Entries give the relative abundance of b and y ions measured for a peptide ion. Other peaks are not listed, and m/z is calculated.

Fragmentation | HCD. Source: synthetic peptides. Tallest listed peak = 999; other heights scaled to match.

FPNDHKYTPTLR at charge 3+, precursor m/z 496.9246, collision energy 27
175.119 50 = y1
243.655 110 = y4²⁺
245.128 60 = b2
294.179 30 = y5²⁺
370.180 80 = b6²⁺
389.251 30 = y3
439.758 70 = y7²⁺
451.711 80 = b7²⁺
474.198 80 = b4
486.303 410 = y4
502.235 150 = b8²⁺
508.288 300 = y8²⁺
565.801 60 = y9²⁺
587.351 190 = y5
611.257 40 = b5
622.823 360 = y10²⁺
671.349 999 = y11²⁺
739.352 30 = b6
750.414 250 = y6
878.509 40 = y7

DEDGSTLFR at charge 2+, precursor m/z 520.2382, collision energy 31
175.119 90 = y1
245.077 370 = b2
322.187 130 = y2
360.104 80 = b3
417.125 10 = b4
435.271 100 = y3
536.319 210 = y4
623.351 150 = y5
680.373 529 = y6
795.400 999 = y7

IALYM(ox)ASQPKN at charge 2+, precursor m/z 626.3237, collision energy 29
133.061 93 = y1
185.128 883 = b2
261.156 163 = y2
298.213 372 = b3
358.208 999 = y3
477.721 209 = y8²⁺
534.263 256 = y9²⁺
573.299 279 = y5
644.336 534 = y6
791.372 790 = y7
954.435 813 = y8
1067.519 418 = y9
1138.556 395 = y10

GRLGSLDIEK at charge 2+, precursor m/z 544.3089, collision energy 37
147.113 180 = y1
214.130 30 = b2
276.155 90 = y2
350.193 30 = b7²⁺
389.239 60 = y3
471.267 30 = b5
504.266 10 = y4
584.352 40 = b6
699.378 999 = b7
761.404 20 = y7
812.462 120 = b8
874.488 10 = y8
941.505 130 = b9

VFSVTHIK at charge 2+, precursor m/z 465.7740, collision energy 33
147.113 50 = y1
247.144 210 = b2
260.197 60 = y2
334.176 30 = b3
342.706 20 = y6²⁺
416.240 80 = y7²⁺
498.303 200 = y4
597.372 130 = y5
684.404 999 = y6
831.472 330 = y7

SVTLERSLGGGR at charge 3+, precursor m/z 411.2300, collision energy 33
175.119 50 = y1
187.108 110 = b2
288.155 10 = b3
289.162 10 = y3
346.183 80 = y4
351.704 80 = y7²⁺
416.225 120 = y8²⁺
459.267 30 = y5
472.767 180 = y9²⁺
523.291 999 = y10²⁺
529.285 10 = b11²⁺
546.299 80 = y6
572.825 20 = y11²⁺

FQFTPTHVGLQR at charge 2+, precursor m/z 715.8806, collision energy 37
175.119 180 = y1
276.134 769 = b2
303.178 50 = y2
355.209 130 = y6²⁺
405.733 40 = y7²⁺
416.262 30 = y3
423.203 110 = b3
454.259 120 = y8²⁺
473.283 300 = y4
504.783 40 = y9²⁺
524.250 10 = b4
572.352 230 = y5
709.410 160 = y6
810.458 120 = y7
907.511 999 = y8
1008.559 200 = y9
1155.627 350 = y10

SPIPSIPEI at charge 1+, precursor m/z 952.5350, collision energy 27
185.092 110 = b2
261.145 20 = y2
298.176 519 = b3
358.197 999 = y3
395.229 120 = b4
471.281 100 = y4
482.261 230 = b5
595.345 949 = b6
655.366 789 = y6
692.398 20 = b7
768.450 60 = y7
821.440 40 = b8
865.503 10 = y8

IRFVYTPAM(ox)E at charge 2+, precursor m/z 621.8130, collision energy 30
148.060 160 = y1
270.192 60 = b2
295.096 999 = y2
366.133 120 = y3
390.724 80 = b6²⁺
439.250 100 = b7²⁺
463.186 979 = y4
474.769 120 = b8²⁺
516.329 160 = b4
548.286 40 = b9²⁺
564.233 180 = y5
679.393 310 = b5
780.440 999 = b6
877.493 10 = b7
948.530 669 = b8
1095.566 60 = b9